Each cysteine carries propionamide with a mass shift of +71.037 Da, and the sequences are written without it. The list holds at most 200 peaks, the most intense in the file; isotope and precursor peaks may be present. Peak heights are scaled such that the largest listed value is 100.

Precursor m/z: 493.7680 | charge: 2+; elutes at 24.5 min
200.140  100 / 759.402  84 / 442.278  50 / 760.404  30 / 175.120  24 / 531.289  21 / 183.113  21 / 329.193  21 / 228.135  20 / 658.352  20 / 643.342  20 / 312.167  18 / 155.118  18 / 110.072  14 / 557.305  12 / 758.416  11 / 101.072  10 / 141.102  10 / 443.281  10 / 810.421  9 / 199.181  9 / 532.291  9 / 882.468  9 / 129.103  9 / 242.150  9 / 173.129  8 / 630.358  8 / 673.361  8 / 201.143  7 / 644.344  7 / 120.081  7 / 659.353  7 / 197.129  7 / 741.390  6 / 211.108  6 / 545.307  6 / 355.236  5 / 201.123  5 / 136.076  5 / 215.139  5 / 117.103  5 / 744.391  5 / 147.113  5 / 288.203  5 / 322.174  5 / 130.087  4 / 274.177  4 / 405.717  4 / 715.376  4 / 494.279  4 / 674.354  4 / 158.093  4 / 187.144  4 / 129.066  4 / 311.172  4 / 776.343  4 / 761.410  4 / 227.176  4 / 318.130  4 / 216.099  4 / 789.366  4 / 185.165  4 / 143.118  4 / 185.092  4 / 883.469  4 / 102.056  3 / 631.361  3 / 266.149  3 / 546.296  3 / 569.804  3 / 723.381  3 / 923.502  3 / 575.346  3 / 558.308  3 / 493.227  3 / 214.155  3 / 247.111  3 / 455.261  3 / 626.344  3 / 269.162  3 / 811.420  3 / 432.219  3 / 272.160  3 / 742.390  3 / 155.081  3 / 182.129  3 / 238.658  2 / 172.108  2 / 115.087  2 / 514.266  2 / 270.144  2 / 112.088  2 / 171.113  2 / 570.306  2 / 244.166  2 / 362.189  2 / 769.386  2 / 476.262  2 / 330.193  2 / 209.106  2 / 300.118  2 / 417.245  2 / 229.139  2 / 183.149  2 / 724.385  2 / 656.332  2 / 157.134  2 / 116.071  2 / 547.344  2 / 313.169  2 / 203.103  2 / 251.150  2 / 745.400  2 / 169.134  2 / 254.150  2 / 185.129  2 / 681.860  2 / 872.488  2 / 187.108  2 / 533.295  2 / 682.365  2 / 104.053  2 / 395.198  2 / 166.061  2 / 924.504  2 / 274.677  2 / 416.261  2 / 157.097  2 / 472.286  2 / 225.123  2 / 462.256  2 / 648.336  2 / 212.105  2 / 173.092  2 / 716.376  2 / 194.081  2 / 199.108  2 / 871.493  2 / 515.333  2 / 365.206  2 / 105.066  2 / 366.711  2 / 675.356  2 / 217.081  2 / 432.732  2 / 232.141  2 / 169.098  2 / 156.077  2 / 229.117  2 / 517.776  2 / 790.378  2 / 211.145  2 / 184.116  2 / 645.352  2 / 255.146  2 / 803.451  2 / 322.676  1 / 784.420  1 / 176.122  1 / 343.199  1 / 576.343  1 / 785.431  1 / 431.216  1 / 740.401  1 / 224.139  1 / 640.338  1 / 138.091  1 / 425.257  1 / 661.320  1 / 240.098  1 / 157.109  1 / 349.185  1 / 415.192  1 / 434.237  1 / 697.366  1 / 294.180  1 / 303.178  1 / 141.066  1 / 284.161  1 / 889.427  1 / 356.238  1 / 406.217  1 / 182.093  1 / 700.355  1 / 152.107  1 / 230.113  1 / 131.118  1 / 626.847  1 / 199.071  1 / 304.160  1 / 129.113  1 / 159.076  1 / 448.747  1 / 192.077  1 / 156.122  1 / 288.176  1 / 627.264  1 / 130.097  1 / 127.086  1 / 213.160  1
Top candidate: NITTDLPGR
Match confidence: 0.99
Mods: none; Calculated mass: 985.5193 Da; Mass error: +2.2 ppm; Intensity explained: 46%; Measured neutral mass: 985.521 Da
Identified fragments: 112.088 imm(R-NH3), 127.086 int PG-CO, 129.113 imm(R), 155.081 int PG, 157.109 y1-H2O, 158.093 y1-NH3, 175.120 y1, 176.122 y1 isotope, 183.149 int LP-CO, 185.092 int TT-H2O, 187.144 int IT-CO, 197.129 int IT-H2O, 199.071 int TD-H2O, 200.140 a2, 201.123 int DL-CO, 201.143 a2 isotope, 203.103 int TT, 211.108 b2-NH3, 211.145 int LP, 215.139 int IT, 217.081 int TD, 228.135 b2, 229.117 int DL, 229.139 b2 isotope, 232.141 y2, 300.118 int TTD-H2O, 311.172 b3-H2O, 312.167 y3-NH3, 313.169 y3-NH3 isotope, 318.130 int TTD, 329.193 y3, 330.193 y3 isotope, 431.216 int ITTD, 442.278 y4, 443.281 y4 isotope, 557.305 y5, 558.308 y5 isotope, 640.338 b6-H2O, 741.390 y7-H2O, 742.390 y7-H2O isotope, 759.402 y7, 760.404 y7 isotope, 761.410 y7 2nd isotope, 872.488 y8

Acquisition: The enzyme used for digestion was trypsin. Note that the instrument was Q Exactive.